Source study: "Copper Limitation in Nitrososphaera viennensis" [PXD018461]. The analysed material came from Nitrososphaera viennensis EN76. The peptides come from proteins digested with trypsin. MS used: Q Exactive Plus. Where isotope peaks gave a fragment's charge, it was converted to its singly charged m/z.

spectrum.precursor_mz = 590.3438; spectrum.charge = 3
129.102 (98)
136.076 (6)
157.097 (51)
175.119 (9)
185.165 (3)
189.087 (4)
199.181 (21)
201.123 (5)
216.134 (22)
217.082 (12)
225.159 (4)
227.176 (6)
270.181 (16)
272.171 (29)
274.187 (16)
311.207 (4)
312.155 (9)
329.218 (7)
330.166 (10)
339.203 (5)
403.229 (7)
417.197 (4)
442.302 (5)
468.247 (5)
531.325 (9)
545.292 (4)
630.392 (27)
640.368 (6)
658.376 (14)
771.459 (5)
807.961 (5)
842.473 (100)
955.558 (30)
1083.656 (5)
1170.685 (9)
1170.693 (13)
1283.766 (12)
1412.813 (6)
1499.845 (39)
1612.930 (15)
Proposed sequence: [+43.0058]-IISEISKLPDVKEVR
Certainty: highly likely
Close rivals: none
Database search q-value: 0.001 | From protein: Putative transcriptional regulator, AsnC family (NVIE_029540, A0A060HW21) | Species: Nitrososphaera viennensis | Precursor neutral mass: 1768.010 Da
Peak labels:
  842.473 y7
  129.102 a1
  157.097 b1
  1499.845 y13
  955.558 y8
  630.392 y5
  216.134 int. SK
  270.181 b2
  274.187 y2
  1612.930 y14
  1283.766 y11
  217.082 int. SE
  330.166 int. ISE
  1170.685 y10
  312.155 int. PDV
  531.325 y4
  175.119 y1
  329.218 a3
  403.229 y3
  1412.813 y12
  468.247 b4-H2O
  1083.656 y9
  201.123 int. IS
  339.203 b3-H2O
  442.302 int. ISKL
  417.197 int. SEIS
  189.087 int. SE-CO